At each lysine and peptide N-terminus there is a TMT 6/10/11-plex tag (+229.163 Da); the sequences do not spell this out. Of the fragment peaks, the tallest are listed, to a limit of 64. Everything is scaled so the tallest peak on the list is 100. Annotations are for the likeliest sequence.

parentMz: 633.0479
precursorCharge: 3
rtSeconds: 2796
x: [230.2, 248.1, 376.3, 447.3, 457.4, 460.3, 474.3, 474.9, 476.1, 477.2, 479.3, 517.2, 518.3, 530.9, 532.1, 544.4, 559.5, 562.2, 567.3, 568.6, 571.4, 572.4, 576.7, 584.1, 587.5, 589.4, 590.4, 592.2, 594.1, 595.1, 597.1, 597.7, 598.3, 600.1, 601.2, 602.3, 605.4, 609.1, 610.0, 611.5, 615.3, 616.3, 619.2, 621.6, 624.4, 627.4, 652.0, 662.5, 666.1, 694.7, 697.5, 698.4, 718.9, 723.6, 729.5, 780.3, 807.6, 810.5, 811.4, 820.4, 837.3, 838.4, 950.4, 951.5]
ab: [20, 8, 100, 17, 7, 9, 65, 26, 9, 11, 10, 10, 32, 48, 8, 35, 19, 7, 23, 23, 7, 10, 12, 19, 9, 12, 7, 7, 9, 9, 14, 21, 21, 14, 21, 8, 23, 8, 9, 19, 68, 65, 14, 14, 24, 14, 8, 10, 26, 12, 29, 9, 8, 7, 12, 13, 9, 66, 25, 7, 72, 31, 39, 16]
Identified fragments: y_5+ 567.3 | y_7+ +NV 780.3 | y_8+ +G 837.3 | y_9+ +L 950.4 | y_10++ +H 544.4 | y_11++ +L 601.2 | b_5+ 697.5 | b_6+ +L 810.5 | b_7++ +H 474.3 | b_8++ +L 530.9 | b_9++ +G 559.5 | b_12++ +NVG 694.7 | y_8-NH3+ 820.4 | b_11++ or y_6+ 666.1 | b_5+ isotope 698.4 | b_6+ isotope 811.4 | y_8+ isotope 838.4 | y_9+ isotope 951.5
Proposed peptide: ILAGILHLGNVGFTSR
Probability correct: 99%
Other possibilities: none in contention
Mods: only the fixed ones
Molecular formula: C84[13C]4H146N23[15N]O22
Precursor mass error: +3.7 ppm
Explained intensity: 41%
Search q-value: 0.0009
Protein match: Unconventional myosin-Va (MYO5A, Q9Y4I1)
Species: Homo sapiens
Order taken from the database: I1-I5, N10-V11, F13-R16

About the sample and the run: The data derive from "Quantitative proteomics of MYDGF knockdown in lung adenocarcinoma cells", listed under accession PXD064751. Sample from Homo sapiens. Digestion protease: trypsin. Instrument: Orbitrap Fusion Lumos (fragmentation by CID). Fragment masses are of low resolution, good to about 0.5 m/z.